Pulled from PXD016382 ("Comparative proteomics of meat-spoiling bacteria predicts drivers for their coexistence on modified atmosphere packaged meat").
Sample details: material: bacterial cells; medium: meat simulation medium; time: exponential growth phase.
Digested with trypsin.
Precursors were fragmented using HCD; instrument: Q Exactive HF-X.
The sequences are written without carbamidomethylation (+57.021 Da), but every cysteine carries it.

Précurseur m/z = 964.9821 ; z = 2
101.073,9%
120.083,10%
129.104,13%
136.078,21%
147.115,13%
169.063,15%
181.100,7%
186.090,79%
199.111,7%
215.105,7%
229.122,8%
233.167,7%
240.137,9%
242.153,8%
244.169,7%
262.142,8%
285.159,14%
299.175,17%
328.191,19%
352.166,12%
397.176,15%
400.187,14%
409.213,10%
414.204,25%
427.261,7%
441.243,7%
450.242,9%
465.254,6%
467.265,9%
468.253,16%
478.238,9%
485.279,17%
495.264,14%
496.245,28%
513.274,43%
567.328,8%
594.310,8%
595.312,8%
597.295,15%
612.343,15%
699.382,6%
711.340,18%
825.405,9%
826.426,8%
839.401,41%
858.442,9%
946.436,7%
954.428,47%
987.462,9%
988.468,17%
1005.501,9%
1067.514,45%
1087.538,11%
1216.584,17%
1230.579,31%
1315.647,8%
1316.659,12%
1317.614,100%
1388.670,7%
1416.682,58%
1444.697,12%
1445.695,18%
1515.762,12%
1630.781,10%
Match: GQLDVVSYIN(+0.98)GANTSFDK (confidence 99%)
Modified residues: deamidation on N10
Formula: C84H129N21O31
Monoisotopic mass: 1927.9163 Da
Bonds covered: 15 of 17
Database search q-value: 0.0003
Source protein: P-type Ca(2+) transporter (RAK27_13130, A0AAW9K151)
Taxon: Carnobacterium maltaromaticum
Neutral mass: 1927.950 Da
Order taken from the database: G1-Q2, G11-A12
Assigned peaks: 101.073 [imm(Q)], 120.083 [imm(F)], 129.104 [y1-H2O], 136.078 [imm(Y)], 147.115 [y1], 169.063 [b2-NH3], 186.090 [b2], 215.105 [int. DV], 229.122 [int. LD], 242.153 [int. QL], 262.142 [y2], 299.175 [b3], 328.191 [int. LDV], 397.176 [b4-NH3], 409.213 [y3], 414.204 [b4], 427.261 [int. LDVV], 478.238 [y4-H2O], 485.279 [a5], 495.264 [b5-H2O], 496.245 [y4], 513.274 [b5], 595.312 [b6-NH3], 597.295 [y5], 612.343 [b6], 699.382 [b7], 711.340 [y6], 839.401 [y8], 954.428 [y9], 1067.514 [y10], 1230.579 [y11], 1317.614 [y12], 1416.682 [y13], 1515.762 [y14], 1630.781 [y15]